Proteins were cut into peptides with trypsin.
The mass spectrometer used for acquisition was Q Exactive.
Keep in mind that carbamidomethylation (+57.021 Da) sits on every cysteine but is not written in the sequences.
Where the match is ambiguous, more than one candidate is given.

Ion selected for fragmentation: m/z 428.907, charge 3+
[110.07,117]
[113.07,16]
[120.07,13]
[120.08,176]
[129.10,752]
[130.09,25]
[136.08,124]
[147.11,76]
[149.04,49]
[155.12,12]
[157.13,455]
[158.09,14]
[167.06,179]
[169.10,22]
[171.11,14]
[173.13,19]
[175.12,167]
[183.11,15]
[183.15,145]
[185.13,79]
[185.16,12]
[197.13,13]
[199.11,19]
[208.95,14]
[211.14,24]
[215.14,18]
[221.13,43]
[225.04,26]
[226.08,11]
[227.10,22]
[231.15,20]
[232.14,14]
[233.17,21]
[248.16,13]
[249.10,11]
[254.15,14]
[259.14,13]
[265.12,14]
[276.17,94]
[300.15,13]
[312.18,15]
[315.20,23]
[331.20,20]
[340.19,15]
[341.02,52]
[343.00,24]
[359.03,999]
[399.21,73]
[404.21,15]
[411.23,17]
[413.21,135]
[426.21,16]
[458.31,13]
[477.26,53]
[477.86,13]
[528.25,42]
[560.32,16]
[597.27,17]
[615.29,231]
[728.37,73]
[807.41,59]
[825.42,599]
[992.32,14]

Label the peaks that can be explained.
y7 = 825.42, a2 = 157.13, y5 = 615.29, imm F = 120.08, y1 = 175.12, internal PI-CO = 183.15, y7 2+ = 413.21, imm H = 110.07, internal FK = 276.17, b2 = 185.13, y6 = 728.37, y3 = 399.21, y7-H2O = 807.41, y8 2+ = 477.26, y4 = 528.25, internal PI = 211.14, y5-H2O = 597.27, y2 = 312.18, y7-H2O 2+ = 404.21, y1-NH3 = 158.09

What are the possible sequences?
AIFKPISESHR (very high, 99%)